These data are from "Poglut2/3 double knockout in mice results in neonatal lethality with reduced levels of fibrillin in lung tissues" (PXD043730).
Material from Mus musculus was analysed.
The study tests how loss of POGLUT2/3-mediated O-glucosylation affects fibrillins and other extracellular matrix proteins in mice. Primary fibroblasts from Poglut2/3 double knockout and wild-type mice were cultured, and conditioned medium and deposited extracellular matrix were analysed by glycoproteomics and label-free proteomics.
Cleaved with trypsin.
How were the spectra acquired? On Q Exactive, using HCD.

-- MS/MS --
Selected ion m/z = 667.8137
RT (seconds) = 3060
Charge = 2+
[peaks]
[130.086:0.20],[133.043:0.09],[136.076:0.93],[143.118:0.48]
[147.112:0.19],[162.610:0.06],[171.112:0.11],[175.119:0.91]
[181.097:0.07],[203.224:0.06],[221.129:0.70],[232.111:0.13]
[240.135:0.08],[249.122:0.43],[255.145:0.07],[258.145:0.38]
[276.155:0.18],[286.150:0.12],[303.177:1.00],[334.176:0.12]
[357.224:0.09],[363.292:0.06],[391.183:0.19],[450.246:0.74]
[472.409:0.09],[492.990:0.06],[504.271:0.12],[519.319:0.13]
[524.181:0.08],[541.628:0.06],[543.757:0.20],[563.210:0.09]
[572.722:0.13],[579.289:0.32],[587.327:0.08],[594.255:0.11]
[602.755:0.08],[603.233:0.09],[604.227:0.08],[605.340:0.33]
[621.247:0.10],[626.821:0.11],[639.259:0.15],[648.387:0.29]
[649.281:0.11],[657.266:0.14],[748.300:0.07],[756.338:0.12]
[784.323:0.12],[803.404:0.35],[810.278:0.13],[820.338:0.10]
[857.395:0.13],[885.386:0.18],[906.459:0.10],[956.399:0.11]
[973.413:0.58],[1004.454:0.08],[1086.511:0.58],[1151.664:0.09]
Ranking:
  TFLSRC(+47.98)EFQR (probable)
Mods: trioxidation on C6; Theoretical neutral mass: 1333.6085 Da; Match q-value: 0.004; Protein: SPARC-related modular calcium-binding protein 2 (Smoc2, Q8CD91); Protein positions: 59-68
Fragment matches:
175.119 y1
221.129 a2
249.122 b2
286.150 y2-NH3
303.177 y2
357.224 internal LSR
450.246 y3
543.757 y8 2+
579.289 y4
587.327 b5-H2O
605.340 b5
756.338 b6
885.386 b7
956.399 y7-NH3
973.413 y7
1086.511 y8